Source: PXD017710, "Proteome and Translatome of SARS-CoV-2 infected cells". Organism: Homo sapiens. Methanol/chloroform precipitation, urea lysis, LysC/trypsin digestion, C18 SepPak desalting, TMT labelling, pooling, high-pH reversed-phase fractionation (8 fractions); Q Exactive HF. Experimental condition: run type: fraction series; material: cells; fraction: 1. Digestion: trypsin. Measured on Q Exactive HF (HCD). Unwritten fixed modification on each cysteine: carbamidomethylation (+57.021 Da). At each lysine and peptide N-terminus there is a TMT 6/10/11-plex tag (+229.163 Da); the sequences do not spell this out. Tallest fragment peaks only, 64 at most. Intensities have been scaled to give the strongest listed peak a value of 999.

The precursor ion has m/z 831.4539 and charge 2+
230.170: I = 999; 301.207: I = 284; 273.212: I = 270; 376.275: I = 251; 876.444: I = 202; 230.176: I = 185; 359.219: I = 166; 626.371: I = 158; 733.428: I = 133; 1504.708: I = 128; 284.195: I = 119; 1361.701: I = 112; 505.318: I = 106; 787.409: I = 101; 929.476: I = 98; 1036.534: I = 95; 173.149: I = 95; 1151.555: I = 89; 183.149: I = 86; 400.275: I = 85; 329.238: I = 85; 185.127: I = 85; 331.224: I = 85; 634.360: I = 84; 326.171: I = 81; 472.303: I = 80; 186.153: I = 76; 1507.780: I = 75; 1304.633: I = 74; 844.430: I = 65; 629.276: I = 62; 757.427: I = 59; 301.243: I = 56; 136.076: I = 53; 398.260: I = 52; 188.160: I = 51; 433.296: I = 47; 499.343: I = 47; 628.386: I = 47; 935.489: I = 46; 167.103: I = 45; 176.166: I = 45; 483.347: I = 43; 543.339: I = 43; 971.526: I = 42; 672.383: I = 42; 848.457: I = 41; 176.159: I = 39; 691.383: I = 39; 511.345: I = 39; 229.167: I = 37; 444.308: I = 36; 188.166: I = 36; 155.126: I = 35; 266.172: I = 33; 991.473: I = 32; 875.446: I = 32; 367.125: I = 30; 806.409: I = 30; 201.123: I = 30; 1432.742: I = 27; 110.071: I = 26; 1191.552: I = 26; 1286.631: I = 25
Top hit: APIDTSDVEEK (confidence 99%)
PTMs: only the fixed ones
Formula: C66[13C]8H122N14[15N]2O26
Calculated monoisotopic mass: 1660.8925 Da
Mass error: +0.4 ppm
Intensity explained: 52%
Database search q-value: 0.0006
Neutral mass: 1660.893 Da
Peak labels:
230.170: tag ion
273.212: a1+
301.207: b1+
326.171: internal-PID
376.275: y1+
398.260: b2+
483.347: a3+
505.318: y2+
511.345: b3+
626.371: b4+
629.276: internal-PIDTSD
634.360: y3+
733.428: y4+
848.457: y5+
929.476: b7+
935.489: y6+
1036.534: y7+
1151.555: y8+
1286.631: b10+
1361.701: y10+
Probably co-isolated: VAVEEVDEEGK (2+, m/z 831.45): b2+ 400.275, y2+ 433.296, b3+ 499.343, b4+ 628.386, y4+ 691.383, b5+ 757.427, y5+ 806.409, b7+ 971.526